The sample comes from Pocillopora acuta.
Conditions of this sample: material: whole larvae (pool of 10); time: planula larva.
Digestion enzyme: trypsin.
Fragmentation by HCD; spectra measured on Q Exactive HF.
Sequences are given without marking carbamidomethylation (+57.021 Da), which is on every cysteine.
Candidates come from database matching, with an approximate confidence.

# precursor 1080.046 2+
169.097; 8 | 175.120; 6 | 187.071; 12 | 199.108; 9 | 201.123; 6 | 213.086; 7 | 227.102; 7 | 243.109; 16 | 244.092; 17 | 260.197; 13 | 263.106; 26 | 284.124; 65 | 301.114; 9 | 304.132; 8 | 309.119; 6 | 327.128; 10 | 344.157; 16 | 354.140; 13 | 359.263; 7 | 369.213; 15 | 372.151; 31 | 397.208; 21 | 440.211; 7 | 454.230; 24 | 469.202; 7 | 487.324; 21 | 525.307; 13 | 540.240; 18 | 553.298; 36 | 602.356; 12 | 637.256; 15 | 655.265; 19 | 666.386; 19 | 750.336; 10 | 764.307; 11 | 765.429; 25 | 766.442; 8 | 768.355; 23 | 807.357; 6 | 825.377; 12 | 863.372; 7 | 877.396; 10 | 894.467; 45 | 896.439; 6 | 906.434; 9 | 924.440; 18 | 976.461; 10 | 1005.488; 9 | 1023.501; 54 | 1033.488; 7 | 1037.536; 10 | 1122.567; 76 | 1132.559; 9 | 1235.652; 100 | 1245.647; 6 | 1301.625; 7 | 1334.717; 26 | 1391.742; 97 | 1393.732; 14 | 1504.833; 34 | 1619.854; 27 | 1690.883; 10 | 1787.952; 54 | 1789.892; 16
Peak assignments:
169.097	internal PA
187.071	internal GE
199.108	internal EP-CO
227.102	internal EP
243.109	b4+
244.092	internal DQ
260.197	y2+
284.124	internal GEP
301.114	internal GGGE
344.157	a5+
354.140	b5-H2O+
359.263	y3+
372.151	b5+
397.208	internal PADL
454.230	internal PADLG
469.202	b6+
487.324	y4+
540.240	b7+
553.298	internal PADLGV
602.356	y5+
637.256	b8-H2O+
655.265	b8+
750.336	b9-H2O+
765.429	y6+
768.355	b9+
807.357	b10-H2O+
825.377	b10+
894.467	y7+
906.434	b11-H2O+
924.440	b11+
1005.488	y8-H2O+
1023.501	y8+
1037.536	b12+
1122.567	y9+
1235.652	y10+
1334.717	y11+
1391.742	y12+
1504.833	y13+
1619.854	y14+
1690.883	y15+
1787.952	y16+
Assignment: AGGGEPADLGVIVEEYDQVLK (confidence 0.99)
Modified residues: none | Elemental formula: C95H151N23O34 | Matched intensity: 81% | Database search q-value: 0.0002 | Protein: Adenylyl cyclase-associated protein (pdam_00015675, A0A3M6TZD8) | Protein positions: 26-46